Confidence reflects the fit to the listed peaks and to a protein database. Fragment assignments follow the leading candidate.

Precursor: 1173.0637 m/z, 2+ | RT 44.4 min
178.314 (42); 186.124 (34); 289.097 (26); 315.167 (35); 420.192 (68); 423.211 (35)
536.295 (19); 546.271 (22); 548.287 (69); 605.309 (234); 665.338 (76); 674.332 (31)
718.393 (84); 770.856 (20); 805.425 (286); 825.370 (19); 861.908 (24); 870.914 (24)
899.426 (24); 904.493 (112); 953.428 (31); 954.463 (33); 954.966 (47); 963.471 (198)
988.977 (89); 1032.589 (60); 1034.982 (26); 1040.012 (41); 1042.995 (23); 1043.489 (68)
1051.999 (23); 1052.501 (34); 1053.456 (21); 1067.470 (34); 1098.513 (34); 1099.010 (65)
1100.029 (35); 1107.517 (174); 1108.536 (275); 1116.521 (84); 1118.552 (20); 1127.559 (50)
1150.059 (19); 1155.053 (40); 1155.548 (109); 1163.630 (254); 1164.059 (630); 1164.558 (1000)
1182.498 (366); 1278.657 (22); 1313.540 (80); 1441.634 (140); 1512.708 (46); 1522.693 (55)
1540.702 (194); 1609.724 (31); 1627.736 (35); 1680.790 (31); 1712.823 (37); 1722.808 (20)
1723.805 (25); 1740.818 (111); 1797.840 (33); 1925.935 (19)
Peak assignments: 186.124 int GK | 289.097 int C[Carbamidomethyl]Q | 420.192 y3 | 423.211 b3 | 536.295 b4 | 548.287 y4 | 605.309 y5 | 665.338 b5 | 718.393 y6 | 770.856 b13++ | 805.425 y7 | 825.370 b6 | 861.908 b15-H2O++ | 870.914 b15++ | 899.426 b16++ | 904.493 y8 | 953.428 b8 | 954.463 b17-H2O++ | 954.966 b17-NH3++ | 963.471 b17++ | 1032.589 y9 | 1034.982 b18-NH3++ | 1040.012 y18++ | 1043.489 b18++ | 1067.470 b9 | 1098.513 b19-H2O++ | 1099.010 b19-NH3++ | 1100.029 y19-NH3++ | 1107.517 b19++ | 1108.536 y19++ | 1163.630 y10 | 1164.059 prec-H2O++ | 1164.558 prec-NH3++ | 1182.498 b10 | 1278.657 y11 | 1313.540 b11 | 1441.634 b12 | 1512.708 a13 | 1522.693 b13-H2O | 1540.702 b13 | 1609.724 b14-H2O | 1627.736 b14 | 1680.790 y15 | 1712.823 a15 | 1722.808 b15-H2O | 1723.805 b15-NH3 | 1740.818 b15 | 1797.840 b16 | 1925.935 b17
Possible sequences:
1. EHRLEC[Carbamidomethyl]GANDMKVSLGKC[Carbamidomethyl]QL, secure
Precursor mass error: +1.8 ppm | Bond coverage: 18 of 19 | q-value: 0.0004 | Protein match: Uromodulin (UMOD, P07911) | Protein positions: 330-349 | Taxon: Homo sapiens

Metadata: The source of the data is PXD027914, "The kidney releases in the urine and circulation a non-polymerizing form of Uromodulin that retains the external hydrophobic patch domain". The sample is from Homo sapiens. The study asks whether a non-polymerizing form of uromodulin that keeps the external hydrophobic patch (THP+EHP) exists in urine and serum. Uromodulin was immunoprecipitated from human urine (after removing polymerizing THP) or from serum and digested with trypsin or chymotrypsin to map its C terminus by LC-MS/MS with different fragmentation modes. Conditions of this sample: method: Orbitrap Fusion Lumos, chymotrypsin digest, EThcD. Enzyme used for proteolysis: chymotrypsin. The data were collected using HCD fragmentation.